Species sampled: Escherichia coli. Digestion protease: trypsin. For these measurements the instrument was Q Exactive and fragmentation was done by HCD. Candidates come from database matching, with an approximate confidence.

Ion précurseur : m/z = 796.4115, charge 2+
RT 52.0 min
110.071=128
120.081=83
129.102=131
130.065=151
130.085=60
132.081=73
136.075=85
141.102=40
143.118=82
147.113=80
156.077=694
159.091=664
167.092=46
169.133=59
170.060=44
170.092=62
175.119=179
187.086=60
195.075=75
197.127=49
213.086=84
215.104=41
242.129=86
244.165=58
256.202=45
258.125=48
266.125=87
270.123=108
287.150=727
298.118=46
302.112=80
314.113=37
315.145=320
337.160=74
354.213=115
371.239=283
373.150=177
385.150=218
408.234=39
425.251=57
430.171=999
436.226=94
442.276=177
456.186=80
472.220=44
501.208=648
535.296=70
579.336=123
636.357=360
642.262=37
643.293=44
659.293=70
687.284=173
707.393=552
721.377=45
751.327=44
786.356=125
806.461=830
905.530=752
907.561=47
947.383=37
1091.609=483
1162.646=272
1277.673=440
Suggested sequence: [Carbamidomethyl]-AWDAWVVAGHAPVR (0.70)
Peaks accounted for:
  110.071 immonium H
  159.091 immonium W
  169.133 PV-28 internal
  175.119 y1
  197.127 PV internal
  258.125 AW internal
  266.125 AGH internal
  287.150 a2
  302.112 WD internal
  315.145 b2
  337.160 AGHA internal
  354.213 y3-17
  371.239 y3
  373.150 WDA internal
  425.251 y4-17
  430.171 b3
  442.276 y4
  472.220 DAWV internal
  501.208 b4
  579.336 y5
  636.357 y6
  659.293 a5
  687.284 b5
  707.393 y7
  786.356 b6
  806.461 y8
  905.530 y9
  1091.609 y10
  1162.646 y11
  1277.673 y12